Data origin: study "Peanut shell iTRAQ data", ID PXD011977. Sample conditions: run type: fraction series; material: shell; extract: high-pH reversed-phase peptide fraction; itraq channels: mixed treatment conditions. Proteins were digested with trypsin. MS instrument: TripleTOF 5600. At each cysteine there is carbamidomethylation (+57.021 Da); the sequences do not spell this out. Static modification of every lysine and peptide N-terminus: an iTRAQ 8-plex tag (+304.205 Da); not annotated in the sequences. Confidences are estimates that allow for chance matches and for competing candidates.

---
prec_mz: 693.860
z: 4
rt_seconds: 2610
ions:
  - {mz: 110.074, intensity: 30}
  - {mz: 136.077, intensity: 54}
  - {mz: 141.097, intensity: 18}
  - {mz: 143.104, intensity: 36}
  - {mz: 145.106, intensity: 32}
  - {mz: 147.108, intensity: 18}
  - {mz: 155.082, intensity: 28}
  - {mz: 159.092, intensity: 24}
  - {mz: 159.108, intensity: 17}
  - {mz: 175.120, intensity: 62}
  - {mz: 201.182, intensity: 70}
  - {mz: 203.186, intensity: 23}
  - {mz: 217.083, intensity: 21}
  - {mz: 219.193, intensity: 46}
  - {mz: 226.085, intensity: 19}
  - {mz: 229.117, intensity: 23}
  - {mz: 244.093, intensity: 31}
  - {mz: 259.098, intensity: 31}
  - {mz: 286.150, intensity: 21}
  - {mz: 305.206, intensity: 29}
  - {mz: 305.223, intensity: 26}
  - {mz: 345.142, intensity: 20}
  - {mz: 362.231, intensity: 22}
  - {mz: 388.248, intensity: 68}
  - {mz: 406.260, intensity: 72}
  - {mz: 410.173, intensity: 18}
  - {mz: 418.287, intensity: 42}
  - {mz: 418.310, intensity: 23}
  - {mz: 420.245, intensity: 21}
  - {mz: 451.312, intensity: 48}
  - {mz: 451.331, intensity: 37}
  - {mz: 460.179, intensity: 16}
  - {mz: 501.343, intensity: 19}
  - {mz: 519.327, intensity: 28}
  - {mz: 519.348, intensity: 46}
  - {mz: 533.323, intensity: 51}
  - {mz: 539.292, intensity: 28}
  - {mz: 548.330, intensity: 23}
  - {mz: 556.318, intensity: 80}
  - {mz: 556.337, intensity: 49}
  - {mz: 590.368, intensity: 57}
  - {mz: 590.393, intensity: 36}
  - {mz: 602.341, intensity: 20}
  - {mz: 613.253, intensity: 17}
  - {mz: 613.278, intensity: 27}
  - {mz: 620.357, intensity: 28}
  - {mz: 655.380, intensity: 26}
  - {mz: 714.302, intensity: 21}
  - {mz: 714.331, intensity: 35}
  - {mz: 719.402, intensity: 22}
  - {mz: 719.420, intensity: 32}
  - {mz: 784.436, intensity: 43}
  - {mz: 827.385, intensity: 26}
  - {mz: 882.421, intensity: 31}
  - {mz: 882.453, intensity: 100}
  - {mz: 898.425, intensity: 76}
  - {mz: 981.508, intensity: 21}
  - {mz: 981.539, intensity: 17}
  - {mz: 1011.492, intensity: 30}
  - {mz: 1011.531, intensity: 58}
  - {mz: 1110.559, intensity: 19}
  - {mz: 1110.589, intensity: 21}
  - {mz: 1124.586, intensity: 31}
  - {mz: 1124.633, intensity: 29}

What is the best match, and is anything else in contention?
TLAENSGLDTQDVIIALTGEHDR
Confidence: near certain

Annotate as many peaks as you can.
110.074 [H immonium] | 175.120 [y1] | 345.142 [internal-DTQ] | 406.260 [b1] | 410.173 [y3-NH3] | 501.343 [b2-H2O] | 519.348 [b2] | 590.393 [b3] | 613.278 [y5] | 714.331 [y6] | 719.420 [b4] | 827.385 [y7] | 898.425 [y8] | 1011.531 [y9] | 1124.586 [y10]